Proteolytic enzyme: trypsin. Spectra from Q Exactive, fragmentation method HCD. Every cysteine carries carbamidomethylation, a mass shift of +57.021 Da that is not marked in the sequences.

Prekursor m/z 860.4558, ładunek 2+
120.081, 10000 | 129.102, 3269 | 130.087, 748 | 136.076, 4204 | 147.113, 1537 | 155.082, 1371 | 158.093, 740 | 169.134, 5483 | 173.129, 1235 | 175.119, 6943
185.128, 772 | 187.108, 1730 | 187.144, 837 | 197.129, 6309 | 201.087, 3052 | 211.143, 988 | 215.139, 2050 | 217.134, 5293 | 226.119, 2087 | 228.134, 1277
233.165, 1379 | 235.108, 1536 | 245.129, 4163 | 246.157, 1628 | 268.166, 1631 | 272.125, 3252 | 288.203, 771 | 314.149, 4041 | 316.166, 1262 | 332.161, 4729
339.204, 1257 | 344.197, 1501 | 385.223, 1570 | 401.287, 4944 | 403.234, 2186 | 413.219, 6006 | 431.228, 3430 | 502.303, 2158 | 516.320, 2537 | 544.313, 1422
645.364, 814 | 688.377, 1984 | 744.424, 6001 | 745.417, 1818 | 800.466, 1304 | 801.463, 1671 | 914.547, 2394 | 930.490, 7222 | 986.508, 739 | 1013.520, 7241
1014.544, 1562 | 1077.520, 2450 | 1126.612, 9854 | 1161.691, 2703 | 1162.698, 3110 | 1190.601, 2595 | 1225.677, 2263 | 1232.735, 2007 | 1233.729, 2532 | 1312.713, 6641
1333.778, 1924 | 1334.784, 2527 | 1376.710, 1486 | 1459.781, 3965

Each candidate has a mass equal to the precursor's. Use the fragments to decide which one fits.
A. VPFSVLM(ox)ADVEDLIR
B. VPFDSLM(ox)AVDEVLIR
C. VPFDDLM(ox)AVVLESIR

Candidate A, VPFSVLM(ox)ADVEDLIR. Matching the b and y ions to the spectrum gives 13 for A, 8 for B and 5 for C.

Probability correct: 0.99
Labelled peaks: 175.119 y1 | 288.203 y2 | 401.287 y3 | 516.320 y4 | 645.364 y5 | 744.424 y6 | 930.490 y8 | 1077.520 y9 | 1190.601 y10 | 1376.710 y12 | 197.129 b2 | 344.197 b3 | 431.228 b4 | 158.093 y1-17 | 1126.612 y10-64 | 1225.677 y11-64 | 1312.713 y12-64 | 1459.781 y13-64 | 413.219 b4-18 | 169.134 a2 | 403.234 a4 | 314.149 internal PFS-18 | 332.161 internal PFS | 544.313 internal PFSVL | 120.081 immonium F